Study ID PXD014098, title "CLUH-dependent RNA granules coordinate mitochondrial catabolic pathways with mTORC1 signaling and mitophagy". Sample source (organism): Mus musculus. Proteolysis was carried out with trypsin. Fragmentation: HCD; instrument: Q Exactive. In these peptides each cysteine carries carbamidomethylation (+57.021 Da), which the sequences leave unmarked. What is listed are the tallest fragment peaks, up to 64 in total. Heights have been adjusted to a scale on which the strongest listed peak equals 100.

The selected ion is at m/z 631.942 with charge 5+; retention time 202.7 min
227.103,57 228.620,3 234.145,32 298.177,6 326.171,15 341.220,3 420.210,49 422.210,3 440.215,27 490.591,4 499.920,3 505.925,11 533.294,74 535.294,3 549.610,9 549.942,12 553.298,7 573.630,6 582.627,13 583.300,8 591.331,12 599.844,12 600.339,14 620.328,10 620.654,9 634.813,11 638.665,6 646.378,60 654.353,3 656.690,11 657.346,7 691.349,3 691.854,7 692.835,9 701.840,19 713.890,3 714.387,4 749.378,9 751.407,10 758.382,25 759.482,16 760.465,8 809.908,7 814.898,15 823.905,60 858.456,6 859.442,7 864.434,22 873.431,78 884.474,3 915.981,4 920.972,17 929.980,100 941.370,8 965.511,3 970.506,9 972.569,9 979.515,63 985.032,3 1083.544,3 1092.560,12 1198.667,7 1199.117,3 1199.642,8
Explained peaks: y2 at 234.145; y4 at 420.210; y5 at 533.294; y6 at 646.378; y9 at 972.569; y11 at 1198.667; y11++ at 599.844; b12++ at 701.840; b13++ at 758.382; b13+++ at 505.925; b14++ at 823.905; b14+++ at 549.610; b15++ at 873.431; b15+++ at 582.627; b16++ at 929.980; b16+++ at 620.328; b17++ at 979.515; b19++ at 1092.560; b21++ at 1199.117; y11-NH3++ at 591.331; b12-H2O++ at 692.835; b13-H2O++ at 749.378; b14-H2O++ at 814.898; b15-H2O++ at 864.434; b16-H2O++ at 920.972; b17-H2O++ at 970.506; internal PE at 227.103; internal VPE at 326.171; internal NLL at 341.220; internal PEVN at 440.215; internal PEVNL at 553.298; b14+++ iso1 at 549.942
Candidate sequences:
1. EIVEHLSERGHDIMVLVPEVNLLLGESK 90%
Molecular formula: C139H231N37O44S; Monoisotopic mass: 3154.6696 Da